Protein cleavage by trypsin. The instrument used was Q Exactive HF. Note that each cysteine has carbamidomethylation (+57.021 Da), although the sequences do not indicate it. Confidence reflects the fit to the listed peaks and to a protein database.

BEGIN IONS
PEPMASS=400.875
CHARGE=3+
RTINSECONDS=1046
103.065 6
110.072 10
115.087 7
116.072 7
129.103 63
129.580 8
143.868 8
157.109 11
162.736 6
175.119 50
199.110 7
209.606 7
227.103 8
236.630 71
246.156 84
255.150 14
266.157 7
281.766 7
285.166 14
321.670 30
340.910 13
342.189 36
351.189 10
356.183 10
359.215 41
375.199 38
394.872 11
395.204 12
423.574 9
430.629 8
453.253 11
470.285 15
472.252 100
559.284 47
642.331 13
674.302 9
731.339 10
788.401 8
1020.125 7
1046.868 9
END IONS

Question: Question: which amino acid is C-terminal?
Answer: The residue is arginine (R).

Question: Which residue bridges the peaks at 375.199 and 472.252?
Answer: Observed 97.053, residue mass 97.053, matched to proline (P).

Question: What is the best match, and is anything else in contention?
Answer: RQGKGDSPEAR
Est. probability: 99%

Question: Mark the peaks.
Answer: 157.109 y1-H2O | 175.119 y1 | 199.110 internal-PE-CO | 227.103 internal-PE | 236.630 y4^2 | 246.156 y2 | 255.150 b5-H2O^2 | 285.166 b2 | 321.670 b6^2 | 342.189 b3 | 356.183 b7-H2O^2 | 375.199 y3 | 394.872 precursor-H2O^3 | 395.204 precursor-H2O^3 isotope | 453.253 b4-NH3 | 470.285 b4 | 472.252 y4 | 559.284 y5 | 642.331 b6 | 731.339 y7

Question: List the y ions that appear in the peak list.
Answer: y1, y2, y3, y4, y5 and y7.

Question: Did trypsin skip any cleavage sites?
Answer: 2 (after R1 and K4).